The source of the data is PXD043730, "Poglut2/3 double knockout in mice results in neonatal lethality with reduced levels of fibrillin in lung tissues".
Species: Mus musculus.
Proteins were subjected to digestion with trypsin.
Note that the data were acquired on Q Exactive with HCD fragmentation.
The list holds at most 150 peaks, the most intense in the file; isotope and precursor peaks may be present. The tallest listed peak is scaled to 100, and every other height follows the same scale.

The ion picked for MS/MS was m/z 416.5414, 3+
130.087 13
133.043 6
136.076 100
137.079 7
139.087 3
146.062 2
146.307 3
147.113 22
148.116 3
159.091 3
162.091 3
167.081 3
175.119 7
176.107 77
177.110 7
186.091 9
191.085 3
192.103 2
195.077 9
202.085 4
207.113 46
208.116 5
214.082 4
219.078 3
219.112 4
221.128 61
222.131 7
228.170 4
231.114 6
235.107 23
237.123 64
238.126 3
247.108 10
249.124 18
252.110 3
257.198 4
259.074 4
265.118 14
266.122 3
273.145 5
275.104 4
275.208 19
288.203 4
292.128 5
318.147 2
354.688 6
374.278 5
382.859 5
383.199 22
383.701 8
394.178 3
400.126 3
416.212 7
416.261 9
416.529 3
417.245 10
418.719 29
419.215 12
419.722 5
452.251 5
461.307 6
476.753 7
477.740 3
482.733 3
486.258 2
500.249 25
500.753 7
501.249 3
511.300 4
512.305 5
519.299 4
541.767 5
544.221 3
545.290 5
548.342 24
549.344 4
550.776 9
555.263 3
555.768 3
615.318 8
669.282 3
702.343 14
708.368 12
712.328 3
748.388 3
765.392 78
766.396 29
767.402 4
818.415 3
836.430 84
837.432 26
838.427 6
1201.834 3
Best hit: FTYAGC(cam)SSVKK - firm
Mods: carbamidomethylation on C6; Calculated mass: 1246.6016 Da; Explained intensity: 73%; Backbone bonds with an ion: 10 of 10; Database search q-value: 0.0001; From protein: CCN family member 1 (Ccn1, P18406); Measured neutral mass: 1246.602 Da; Order taken from the database: none
Peak annotations:
ion	m/z
y1+	147.113
y2+	275.208
y3+	374.278
y4+	461.307
y5+	548.342
y6+	708.368
y6++	354.688
y7+	765.392
y7++	383.199
y8+	836.430
y8++	418.719
y9++	500.249
y10++	550.776
b2+	249.124
y1-NH3+	130.087
y2-H2O+	257.198
y8-H2O+	818.415
y10-H2O++	541.767
b2-H2O+	231.114
b3-H2O+	394.178
a2+	221.128
internal YA-CO	207.113
internal VK	228.170
internal YA	235.107
internal TY-CO	237.123
internal TY-H2O	247.108
internal TY	265.118
internal YAG	292.128
imm(C(cam))	133.043
imm(Y)	136.076
imm(Y) 13C	137.079
y1+ 13C	148.116
internal YA-CO 13C	208.116
a2+ 13C	222.131
internal TY-CO 13C	238.126
internal TY 13C	266.122
y7++ 13C	383.701
y9++ 13C	500.753
y5+ 13C	549.344
y7+ 13C	766.396
y7+ 13C2	767.402
y8+ 13C	837.432